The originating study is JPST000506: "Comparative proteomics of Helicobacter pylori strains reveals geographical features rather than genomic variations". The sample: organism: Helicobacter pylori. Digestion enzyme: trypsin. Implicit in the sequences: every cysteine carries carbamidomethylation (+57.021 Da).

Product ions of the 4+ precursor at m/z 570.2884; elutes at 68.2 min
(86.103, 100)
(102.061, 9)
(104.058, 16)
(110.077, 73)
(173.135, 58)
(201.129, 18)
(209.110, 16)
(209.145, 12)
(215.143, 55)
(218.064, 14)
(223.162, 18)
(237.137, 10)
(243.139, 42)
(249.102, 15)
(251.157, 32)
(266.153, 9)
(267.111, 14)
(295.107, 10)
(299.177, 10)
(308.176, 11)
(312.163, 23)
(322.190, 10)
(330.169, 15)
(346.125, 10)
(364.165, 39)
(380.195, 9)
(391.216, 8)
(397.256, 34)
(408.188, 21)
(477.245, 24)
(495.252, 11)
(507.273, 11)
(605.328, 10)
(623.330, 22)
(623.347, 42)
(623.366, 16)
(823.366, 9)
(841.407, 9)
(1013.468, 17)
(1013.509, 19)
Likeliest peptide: IESLGCANIAHVTASMPEHLK (probable)
Mods: only the fixed ones
Monoisotopic mass: 2277.1246 Da
Precursor mass error: -0.0 ppm
Share of listed intensity explained: 41%
Bond coverage: 6 of 20
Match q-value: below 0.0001
Taxon: Helicobacter pylori
Fragment assignments: a2+ (215.143), b2+ (243.139), internal ANI (299.177), internal AHV (308.176), b3-H2O+ (312.163), internal IAH (322.190), b3+ (330.169), internal CAN (346.125), internal PEH (364.165), internal EHL (380.195), y3+ (397.256), internal PEHL (477.245), y9++ (507.273), y5-H2O+ (605.328), y5+ (623.347), y7+ (841.407), y9+ (1013.509)